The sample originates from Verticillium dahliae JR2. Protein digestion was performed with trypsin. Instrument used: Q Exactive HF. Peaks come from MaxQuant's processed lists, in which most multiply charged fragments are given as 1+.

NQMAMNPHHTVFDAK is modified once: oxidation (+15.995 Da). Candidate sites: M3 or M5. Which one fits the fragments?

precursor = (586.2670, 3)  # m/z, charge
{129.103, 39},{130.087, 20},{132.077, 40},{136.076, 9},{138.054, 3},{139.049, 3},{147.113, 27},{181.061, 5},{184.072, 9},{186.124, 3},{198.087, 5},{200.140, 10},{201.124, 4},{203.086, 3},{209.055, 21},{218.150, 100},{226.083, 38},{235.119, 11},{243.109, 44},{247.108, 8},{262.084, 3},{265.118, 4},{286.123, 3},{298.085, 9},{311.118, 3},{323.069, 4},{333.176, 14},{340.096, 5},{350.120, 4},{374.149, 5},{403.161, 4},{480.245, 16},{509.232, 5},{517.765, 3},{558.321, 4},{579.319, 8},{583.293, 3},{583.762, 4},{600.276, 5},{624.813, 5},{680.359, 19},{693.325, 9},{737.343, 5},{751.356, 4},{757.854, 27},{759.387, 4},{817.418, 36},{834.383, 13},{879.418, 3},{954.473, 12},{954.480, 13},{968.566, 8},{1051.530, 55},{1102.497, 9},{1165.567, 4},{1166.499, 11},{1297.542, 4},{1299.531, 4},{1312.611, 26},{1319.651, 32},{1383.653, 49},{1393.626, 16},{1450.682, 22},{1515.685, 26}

Ion evidence (b3 at 374.149, y11 at 1312.611 and y12 at 1383.653) fits M5, not M3. It is on M5, making the peptide NQMAM[+15.9949]NPHHTVFDAK.

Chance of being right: 0.99
What each peak is: [(129.10, "y1-H2O"), (130.09, "y1-NH3"), (147.11, "y1"), (200.14, "y2-H2O"), (201.12, "y2-NH3"), (203.09, "int MA"), (218.15, "y2"), (226.08, "b2-NH3"), (235.12, "int PH"), (243.11, "b2"), (262.08, "int M[+15.9949]N"), (333.18, "y3"), (350.12, "int MAM[+15.9949]"), (374.15, "b3"), (480.25, "y4"), (517.77, "y9-NH3^2"), (579.32, "y5"), (583.29, "y10^2"), (680.36, "y6"), (757.85, "y13^2"), (817.42, "y7"), (954.48, "y8"), (1051.53, "y9"), (1165.57, "y10"), (1312.61, "y11"), (1319.65, "y12-CH4SO"), (1383.65, "y12"), (1450.68, "y13-CH4SO")]